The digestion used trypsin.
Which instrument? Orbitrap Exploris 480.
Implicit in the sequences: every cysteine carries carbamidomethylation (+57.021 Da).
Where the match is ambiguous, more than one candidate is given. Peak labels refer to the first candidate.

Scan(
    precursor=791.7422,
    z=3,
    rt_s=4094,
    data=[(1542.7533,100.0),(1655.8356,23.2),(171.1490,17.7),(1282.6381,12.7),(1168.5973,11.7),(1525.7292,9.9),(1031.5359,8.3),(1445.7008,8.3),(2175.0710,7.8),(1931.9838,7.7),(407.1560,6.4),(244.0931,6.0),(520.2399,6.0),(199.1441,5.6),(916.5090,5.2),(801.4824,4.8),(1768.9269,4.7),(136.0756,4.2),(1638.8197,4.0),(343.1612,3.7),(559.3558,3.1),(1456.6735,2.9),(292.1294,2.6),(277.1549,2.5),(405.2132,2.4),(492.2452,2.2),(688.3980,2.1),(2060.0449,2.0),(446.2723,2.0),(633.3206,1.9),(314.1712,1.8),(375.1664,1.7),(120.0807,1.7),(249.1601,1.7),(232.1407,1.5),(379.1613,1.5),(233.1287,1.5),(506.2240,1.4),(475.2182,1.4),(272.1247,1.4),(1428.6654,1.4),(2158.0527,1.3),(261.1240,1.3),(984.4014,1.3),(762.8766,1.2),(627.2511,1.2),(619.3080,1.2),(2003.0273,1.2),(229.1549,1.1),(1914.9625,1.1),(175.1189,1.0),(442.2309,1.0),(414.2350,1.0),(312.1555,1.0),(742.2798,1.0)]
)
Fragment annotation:
- y1, 175.12
- y2, 232.14
- y4, 446.27
- y5, 559.36
- y6, 688.40
- y7, 801.48
- y8, 916.51
- y9, 1031.54
- y10, 1168.60
- y11, 1282.64
- y12, 1445.70
- y13, 1542.75
- y14, 1655.84
- y15, 1768.93
- y16, 1931.98
- y17, 2003.03
- y18, 2060.04
- y19, 2175.07
- b2, 199.14
- b3, 314.17
- b5, 442.23
- y12-NH3, 1428.67
- y13-NH3, 1525.73
- y13-H2O(2+), 762.88
- y14-NH3, 1638.82
- y16-NH3, 1914.96
- y19-NH3, 2158.05
- a2, 171.15
- a5, 414.24
- PY-CO internal, 233.13
- DGA internal, 244.09
- YL-CO internal, 249.16
- PY internal, 261.12
- VDG internal, 272.12
- YL internal, 277.15
- GAY internal, 292.13
- VDGA internal, 343.16
- PYN internal, 375.17
- GAYL internal, 405.21
- DGAY internal, 407.16
- PYNHD internal, 627.25
- PYNHDD internal, 742.28
- immonium Y, 136.08
What it could be:
1) VVDGAYLLPYNHDDLELTIGR | very high
Chemical formula: C107H165N27O34
Theoretical neutral mass: 2372.2012 Da
Error: +1.5 ppm
Bonds covered: 18 of 20
Neutral mass: 2372.205 Da
Peptide ends: one end was not made by the enzyme